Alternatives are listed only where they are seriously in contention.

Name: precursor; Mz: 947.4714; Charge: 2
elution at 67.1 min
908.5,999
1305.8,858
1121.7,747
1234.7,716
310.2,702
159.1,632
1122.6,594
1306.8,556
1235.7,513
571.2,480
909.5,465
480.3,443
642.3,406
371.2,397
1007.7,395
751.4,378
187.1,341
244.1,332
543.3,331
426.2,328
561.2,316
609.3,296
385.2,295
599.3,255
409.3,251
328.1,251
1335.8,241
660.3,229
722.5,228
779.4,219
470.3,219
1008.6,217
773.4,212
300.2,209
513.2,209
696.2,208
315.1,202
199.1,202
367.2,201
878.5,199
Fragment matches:
  310.2 y(2) +YK
  409.3 y(3) +V
  480.3 y(4) +A
  609.3 y(5) +E
  722.5 y(6) +L
  908.5 y(8) +GE
  1007.7 y(9) +V
  1121.7 y(10) +N
  1234.7 y(11) +L
  1305.8 y(12) +A
  660.3 b(6)
  773.4 b(7) +L
  199.1 b(2)-H2O
  328.1 b(3)-H2O
  385.2 b(4)-H2O
  571.2 b(5)-H2O
  642.3 b(6)-H2O
  561.2 a(5) or y(10)++
  159.1 imm. W
  909.5 y(8) isotope
  1008.6 y(9) isotope
  1122.6 y(10) isotope
  1235.7 y(11) isotope
  1306.8 y(12) isotope
Interpretation: ESEGWALNVGELEAVYK
Match confidence: 99%
Mods: none | Molecular formula: C85H128N20O29 | Theoretical neutral mass: 1892.9156 Da | Mass error: +6.7 ppm | Intensity explained: 72% | Bonds covered: 10 of 16 | Protein match: Alanine aminotransferase, putative (TB927.1.3950, Q4GYI2) | Position in protein: 275-291 | Observed mass: 1892.928 Da | Residues whose order the peaks leave open: E1-W5, G10-E11, Y16-K17

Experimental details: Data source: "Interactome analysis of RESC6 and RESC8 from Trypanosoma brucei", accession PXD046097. This sample is of Trypanosoma brucei origin. Cleavage enzyme: trypsin. Fragmentation: HCD; instrument: Orbitrap Fusion Lumos. Fragments were measured at unit resolution, so match them within 0.5 m/z.